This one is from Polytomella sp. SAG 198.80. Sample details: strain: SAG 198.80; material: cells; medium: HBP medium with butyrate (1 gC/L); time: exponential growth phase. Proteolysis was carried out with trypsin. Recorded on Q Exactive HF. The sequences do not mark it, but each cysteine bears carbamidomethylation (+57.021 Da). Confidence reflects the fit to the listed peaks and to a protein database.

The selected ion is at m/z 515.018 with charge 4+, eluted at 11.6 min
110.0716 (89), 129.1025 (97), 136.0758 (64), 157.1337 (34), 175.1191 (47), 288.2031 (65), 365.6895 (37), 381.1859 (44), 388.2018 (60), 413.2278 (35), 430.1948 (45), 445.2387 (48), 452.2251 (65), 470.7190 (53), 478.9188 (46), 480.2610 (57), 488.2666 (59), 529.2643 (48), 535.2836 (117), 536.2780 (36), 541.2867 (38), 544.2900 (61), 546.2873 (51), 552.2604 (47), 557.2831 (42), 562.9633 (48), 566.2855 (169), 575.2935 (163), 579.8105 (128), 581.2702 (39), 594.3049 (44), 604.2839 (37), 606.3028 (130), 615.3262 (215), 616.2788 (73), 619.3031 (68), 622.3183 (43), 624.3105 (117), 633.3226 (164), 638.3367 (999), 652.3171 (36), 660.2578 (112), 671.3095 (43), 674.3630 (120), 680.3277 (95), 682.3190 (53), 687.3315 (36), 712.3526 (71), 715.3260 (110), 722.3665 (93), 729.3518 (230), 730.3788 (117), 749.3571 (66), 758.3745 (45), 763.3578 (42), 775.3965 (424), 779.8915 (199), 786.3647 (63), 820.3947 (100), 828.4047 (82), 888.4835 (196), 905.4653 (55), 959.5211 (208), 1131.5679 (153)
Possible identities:
1. LADAKDDVAAQALHPQHTR, 0.99
Mods: none
Calculated mass: 2056.0450 Da
Share of listed intensity explained: 55%
Protein: quinolinate synthase (PPAR00522_LOCUS19272, A0A7S0VII0)
Position in protein: 475-493
Neutral mass: 2056.043 Da
Annotation: 175.1191 is y1+ | 413.2278 is y3+ | 541.2867 is y4+ | 638.3367 is y5+ | 775.3965 is y6+ | 388.2018 is y6++ | 888.4835 is y7+ | 959.5211 is y8+ | 480.2610 is y8++ | 544.2900 is y9++ | 579.8105 is y10++ | 615.3262 is y11++ | 722.3665 is y13++ | 779.8915 is y14++ | 562.9633 is y15+++ | 729.3518 is b7+ | 828.4047 is b8+ | 758.3745 is y6-NH3+ | 535.2836 is y9-H2O++ | 633.3226 is b13-NH3++ | 157.1337 is a2+ | 430.1948 is internal-DAKD | 110.0716 is imm(H)